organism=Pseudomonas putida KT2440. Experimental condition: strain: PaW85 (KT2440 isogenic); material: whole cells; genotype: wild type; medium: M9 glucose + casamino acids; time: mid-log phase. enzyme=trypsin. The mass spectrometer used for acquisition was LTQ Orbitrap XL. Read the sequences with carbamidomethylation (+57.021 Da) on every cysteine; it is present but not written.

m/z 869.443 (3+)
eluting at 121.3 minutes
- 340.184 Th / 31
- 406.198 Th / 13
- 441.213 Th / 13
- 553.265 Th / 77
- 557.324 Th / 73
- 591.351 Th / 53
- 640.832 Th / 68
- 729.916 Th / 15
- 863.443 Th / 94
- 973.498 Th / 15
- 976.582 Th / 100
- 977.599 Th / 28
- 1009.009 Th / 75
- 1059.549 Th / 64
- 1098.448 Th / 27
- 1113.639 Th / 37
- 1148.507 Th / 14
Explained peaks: y5 at 591.351 | y9 at 976.582 | y10 +H at 1113.639 | y10++ at 557.324 | y13++ +LTM at 729.916 | y18++ at 973.498 | y20++ +TA at 1059.549 | b12 at 1148.507 | parent-H2O+++ at 863.443
Potential peptides:
  STGDKTADVTGDLTMHGVTKPVTFK	90%
Mods: none
Matched intensity: 58%
Bond coverage: 6 of 24